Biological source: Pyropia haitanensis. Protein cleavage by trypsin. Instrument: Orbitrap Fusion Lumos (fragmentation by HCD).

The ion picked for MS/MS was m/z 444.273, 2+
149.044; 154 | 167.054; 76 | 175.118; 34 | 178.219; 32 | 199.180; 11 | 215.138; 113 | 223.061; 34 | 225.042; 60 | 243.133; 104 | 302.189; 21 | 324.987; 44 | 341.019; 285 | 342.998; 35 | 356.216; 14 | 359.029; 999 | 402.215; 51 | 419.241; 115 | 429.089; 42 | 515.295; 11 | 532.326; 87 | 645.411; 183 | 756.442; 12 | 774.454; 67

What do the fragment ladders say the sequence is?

The precursor is at m/z 444.273, its charge is 2+, and its neutral mass is 886.531 Da.

y series | from C-terminus | start H2O + H+ (19.018):
y1 175.118: +156.100 = R
y3 419.241: +244.123 = a mass that would fit F + P, or L/I + M
y4 532.326: +113.085 = L/I
y5 645.411: +113.085 = L/I
y6 774.454: +129.043 = E
Delta (MH+ - last y): 113.08 = L/I

b series read N-terminus first; origin at a proton (1.007):
b2 243.133: +242.126 = a mass that would fit E + L/I, or K + N
b3 356.216: +113.083 = L/I

Reading, N- to C-terminus: LELL<244.123>R (unresolved stretches are given as masses). Any L could be I.

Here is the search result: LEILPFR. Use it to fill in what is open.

The gap of 244.123 is PF, calculated 244.121.
Peptide mass: 886.528 Da (calculated).

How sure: 0.99
Peak labels: 175.12 y1, 419.24 y3, 532.33 y4, 645.41 y5, 774.45 y6, 243.13 b2, 356.22 b3, 402.22 y3-NH3, 515.30 y4-NH3, 756.44 y6-H2O, 215.14 a2